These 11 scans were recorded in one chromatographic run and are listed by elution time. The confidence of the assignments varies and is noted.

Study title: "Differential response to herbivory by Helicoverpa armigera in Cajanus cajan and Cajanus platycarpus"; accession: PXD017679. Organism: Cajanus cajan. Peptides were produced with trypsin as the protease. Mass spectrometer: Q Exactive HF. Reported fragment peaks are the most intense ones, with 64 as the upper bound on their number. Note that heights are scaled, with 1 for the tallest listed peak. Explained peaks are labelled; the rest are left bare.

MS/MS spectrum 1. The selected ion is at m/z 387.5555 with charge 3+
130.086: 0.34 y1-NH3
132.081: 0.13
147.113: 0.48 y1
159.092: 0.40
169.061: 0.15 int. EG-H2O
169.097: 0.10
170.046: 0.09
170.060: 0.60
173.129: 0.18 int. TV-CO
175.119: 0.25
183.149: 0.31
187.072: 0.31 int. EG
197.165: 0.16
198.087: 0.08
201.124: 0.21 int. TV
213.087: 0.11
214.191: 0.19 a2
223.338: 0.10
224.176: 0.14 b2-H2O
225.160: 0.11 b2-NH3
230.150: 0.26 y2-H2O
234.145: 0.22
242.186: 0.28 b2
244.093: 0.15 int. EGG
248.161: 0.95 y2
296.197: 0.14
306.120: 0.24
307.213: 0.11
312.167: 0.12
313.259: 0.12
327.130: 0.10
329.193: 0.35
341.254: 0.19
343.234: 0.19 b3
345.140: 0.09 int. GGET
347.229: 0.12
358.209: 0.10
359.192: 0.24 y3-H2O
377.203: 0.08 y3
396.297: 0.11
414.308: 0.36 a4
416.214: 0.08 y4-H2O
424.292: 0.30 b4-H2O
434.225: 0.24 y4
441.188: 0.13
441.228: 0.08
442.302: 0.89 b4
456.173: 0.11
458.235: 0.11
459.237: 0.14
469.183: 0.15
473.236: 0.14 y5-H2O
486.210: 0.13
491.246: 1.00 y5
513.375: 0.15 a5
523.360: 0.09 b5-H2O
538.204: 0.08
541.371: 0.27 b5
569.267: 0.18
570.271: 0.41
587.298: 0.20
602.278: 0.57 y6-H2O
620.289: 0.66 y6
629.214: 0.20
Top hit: KLTVVEGGETK, probability 0.99
Observed mass: 1159.645 Da | Residues the ladder does not order: K1-L2

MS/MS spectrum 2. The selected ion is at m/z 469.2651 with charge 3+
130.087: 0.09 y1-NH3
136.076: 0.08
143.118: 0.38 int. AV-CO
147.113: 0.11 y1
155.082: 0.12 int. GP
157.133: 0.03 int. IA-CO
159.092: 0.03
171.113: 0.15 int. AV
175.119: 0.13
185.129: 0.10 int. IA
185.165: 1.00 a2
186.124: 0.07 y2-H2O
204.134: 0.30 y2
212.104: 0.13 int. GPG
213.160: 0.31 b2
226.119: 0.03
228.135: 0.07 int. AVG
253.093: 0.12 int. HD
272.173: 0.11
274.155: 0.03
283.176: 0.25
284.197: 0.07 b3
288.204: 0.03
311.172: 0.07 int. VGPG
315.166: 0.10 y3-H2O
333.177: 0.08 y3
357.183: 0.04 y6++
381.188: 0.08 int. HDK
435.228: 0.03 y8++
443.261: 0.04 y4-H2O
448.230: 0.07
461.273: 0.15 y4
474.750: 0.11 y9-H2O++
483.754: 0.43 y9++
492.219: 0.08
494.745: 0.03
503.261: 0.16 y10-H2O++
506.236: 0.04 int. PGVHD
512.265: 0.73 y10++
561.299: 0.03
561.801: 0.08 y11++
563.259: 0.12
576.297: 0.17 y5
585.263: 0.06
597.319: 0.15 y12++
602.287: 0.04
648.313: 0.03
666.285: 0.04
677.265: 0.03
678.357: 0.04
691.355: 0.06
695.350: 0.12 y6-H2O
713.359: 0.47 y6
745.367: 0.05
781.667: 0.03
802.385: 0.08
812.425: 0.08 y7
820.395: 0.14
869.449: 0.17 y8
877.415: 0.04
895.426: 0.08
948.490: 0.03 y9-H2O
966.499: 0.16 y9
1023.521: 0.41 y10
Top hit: VIAVGPGVHDKEGK, probability 0.99
Observed mass: 1404.773 Da | Residues the ladder does not order: V1-I2

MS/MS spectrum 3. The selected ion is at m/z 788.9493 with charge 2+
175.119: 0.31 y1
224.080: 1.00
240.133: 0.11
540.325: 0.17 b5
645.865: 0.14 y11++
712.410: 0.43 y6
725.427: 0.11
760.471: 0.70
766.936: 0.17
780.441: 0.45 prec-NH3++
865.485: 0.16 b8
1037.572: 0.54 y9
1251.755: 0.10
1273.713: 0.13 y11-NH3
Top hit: GTKPRPVEPQVNVR, probability 0.90
Observed mass: 1575.884 Da | Residues the ladder does not order: G1-K3, P4-R5, P6-E8, P9-V13

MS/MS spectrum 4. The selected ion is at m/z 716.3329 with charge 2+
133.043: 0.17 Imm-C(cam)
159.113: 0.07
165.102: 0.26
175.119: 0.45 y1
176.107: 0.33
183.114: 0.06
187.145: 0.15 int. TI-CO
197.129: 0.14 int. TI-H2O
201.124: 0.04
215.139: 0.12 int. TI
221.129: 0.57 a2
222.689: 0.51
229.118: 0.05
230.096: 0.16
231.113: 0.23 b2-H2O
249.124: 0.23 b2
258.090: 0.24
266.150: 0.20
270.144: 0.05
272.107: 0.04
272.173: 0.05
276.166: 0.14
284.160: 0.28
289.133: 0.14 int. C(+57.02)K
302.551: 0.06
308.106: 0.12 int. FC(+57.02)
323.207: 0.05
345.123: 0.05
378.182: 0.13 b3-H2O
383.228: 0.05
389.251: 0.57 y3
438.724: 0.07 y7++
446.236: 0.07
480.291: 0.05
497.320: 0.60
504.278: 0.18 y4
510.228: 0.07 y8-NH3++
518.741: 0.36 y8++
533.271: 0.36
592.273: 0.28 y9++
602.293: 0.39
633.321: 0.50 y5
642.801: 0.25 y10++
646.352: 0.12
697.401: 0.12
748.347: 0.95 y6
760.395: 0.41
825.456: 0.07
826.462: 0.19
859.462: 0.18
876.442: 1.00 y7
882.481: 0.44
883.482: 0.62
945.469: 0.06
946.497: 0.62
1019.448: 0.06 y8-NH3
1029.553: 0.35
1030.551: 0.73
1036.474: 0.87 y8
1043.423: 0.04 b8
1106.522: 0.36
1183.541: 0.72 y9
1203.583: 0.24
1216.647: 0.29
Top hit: FTFC(+57.02)KDEDTIR, probability 0.99
Observed mass: 1430.651 Da | Residues the ladder does not order: T9-I10

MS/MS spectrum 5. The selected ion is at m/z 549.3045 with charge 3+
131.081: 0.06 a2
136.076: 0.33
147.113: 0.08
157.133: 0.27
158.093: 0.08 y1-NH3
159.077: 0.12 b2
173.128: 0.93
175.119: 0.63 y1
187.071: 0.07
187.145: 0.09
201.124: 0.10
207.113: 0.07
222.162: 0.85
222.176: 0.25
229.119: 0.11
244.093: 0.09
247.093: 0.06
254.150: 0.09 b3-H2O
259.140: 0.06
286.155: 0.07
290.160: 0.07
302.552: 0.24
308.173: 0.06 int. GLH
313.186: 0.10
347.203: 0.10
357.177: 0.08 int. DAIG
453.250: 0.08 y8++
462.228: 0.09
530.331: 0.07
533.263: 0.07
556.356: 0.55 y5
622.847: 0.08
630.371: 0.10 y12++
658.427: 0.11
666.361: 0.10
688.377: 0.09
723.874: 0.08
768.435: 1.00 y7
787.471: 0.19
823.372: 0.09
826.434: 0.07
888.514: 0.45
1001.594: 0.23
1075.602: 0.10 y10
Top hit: GTLDAIGLHPDGPVKR, probability 0.90
Observed mass: 1644.892 Da | Residues the ladder does not order: G1-T2, L3-D4, A5-I6, G7-L8, P10-D11, G12-K15
Likely interfering peptide: SIDSGGELTEKEIIR, 3+, precursor 549.63. Ions: 201.124 [b2] | 530.331 [y4] | 658.427 [y5] | 787.471 [y6] | 888.514 [y7] | 1001.594 [y8]

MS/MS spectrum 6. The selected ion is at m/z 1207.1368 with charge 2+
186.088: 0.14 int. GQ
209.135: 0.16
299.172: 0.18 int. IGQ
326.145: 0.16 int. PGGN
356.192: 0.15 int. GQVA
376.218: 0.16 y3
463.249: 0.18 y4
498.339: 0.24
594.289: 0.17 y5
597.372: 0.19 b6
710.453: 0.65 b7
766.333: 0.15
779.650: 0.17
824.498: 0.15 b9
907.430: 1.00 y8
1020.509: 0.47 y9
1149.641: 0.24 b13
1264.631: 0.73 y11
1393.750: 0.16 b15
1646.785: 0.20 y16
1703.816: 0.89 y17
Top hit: KIGQVAIGGPGGNPFLGQQMSTQK, probability 0.90
Observed mass: 2412.259 Da | Residues the ladder does not order: K1-A6, P10-N13, P14-F15, G17-Q19, T22-K24

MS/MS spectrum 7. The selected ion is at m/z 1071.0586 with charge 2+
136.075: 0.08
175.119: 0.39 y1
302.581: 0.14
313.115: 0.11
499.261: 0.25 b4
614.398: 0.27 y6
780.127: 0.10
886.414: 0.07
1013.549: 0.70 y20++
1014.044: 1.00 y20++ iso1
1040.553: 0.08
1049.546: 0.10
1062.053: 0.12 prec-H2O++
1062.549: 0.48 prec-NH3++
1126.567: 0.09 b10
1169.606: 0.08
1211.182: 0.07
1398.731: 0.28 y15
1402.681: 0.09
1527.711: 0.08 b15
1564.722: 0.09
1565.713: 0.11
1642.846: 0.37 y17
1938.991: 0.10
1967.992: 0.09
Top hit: DLNRPFPTGQAGGSEGVGLLR, probability 0.90
Observed mass: 2140.103 Da | Residues the ladder does not order: L2-R4, P5-F6, P7-Q10, A11-E15, G16-L20

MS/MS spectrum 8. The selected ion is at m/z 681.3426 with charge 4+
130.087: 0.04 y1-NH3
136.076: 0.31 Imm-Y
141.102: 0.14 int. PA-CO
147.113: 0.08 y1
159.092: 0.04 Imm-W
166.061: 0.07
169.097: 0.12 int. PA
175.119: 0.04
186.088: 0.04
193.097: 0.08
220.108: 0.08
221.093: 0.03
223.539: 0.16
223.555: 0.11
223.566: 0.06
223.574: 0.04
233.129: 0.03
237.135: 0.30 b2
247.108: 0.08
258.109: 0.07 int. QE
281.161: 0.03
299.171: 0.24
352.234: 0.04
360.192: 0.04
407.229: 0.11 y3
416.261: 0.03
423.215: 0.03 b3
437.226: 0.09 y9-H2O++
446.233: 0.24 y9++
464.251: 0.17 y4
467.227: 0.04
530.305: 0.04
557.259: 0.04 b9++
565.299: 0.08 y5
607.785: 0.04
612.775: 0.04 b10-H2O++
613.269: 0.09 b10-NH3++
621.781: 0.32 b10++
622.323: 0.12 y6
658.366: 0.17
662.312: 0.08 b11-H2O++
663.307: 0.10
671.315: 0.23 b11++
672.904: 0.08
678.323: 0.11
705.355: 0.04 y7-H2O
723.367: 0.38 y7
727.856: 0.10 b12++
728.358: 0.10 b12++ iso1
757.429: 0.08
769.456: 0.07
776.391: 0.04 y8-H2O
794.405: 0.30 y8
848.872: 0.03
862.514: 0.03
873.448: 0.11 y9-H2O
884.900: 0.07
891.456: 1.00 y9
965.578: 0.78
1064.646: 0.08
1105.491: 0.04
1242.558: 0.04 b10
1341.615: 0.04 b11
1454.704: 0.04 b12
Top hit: VHWKDDGFQEVLYTIPATGTGPYK, probability 0.99
Observed mass: 2721.341 Da | Residues the ladder does not order: V1-H2, K4-Q9, Y13-I15, P22-Y23
Likely interfering peptide: QGLVPVIVEVGPR, 2+, precursor 681.91. Ions: 175.119 [y1] | 186.088 [b2] | 299.171 [b3] | 769.456 [y7] | 965.578 [y9] | 1064.646 [y10]

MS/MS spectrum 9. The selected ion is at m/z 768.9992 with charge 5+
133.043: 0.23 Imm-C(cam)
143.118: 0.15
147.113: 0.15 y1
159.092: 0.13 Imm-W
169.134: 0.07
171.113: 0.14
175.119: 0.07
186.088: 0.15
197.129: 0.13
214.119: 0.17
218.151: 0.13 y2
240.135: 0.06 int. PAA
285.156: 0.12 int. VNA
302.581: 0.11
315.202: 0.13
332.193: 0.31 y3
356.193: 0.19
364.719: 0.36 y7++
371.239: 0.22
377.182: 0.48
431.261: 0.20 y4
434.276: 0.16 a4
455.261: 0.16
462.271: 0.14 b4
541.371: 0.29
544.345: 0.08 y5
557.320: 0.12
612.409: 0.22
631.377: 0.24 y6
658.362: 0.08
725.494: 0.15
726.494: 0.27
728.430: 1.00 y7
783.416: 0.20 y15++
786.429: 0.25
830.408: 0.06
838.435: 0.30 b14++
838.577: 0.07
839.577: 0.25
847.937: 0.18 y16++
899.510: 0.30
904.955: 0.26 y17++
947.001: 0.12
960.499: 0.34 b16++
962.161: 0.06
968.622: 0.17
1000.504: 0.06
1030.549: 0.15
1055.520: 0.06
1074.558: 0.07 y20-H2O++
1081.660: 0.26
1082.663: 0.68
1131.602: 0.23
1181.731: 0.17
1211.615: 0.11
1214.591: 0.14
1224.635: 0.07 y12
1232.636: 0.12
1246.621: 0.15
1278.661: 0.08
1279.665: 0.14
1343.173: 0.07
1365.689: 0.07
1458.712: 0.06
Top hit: IKGYPVWFDANRVEPFLNENARPPAAC(+57.02)PSIVNAK, probability 0.90
Observed mass: 3839.960 Da | Residues the ladder does not order: I1-Y4, P5-E14, P15-F16, N20-R22, P23-C27

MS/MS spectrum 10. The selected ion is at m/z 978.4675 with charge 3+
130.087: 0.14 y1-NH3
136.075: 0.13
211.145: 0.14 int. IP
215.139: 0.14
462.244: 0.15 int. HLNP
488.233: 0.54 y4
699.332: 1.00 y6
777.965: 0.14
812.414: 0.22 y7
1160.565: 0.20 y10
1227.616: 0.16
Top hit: LGADTFGSLHLNPDGMFPNHIPNPEDK, probability 0.60
Observed mass: 2932.381 Da

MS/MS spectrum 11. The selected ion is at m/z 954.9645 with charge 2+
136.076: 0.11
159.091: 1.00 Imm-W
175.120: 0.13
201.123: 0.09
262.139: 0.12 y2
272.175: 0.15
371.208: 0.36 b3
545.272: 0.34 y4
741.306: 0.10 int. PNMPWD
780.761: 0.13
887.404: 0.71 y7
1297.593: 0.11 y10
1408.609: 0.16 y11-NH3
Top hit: IAWIQWSHPNMPWDK, probability 0.90
Observed mass: 1907.914 Da | Residues the ladder does not order: I1-W3, I4-Q5, W6-H8, P9-M11, P12-W13, D14-K15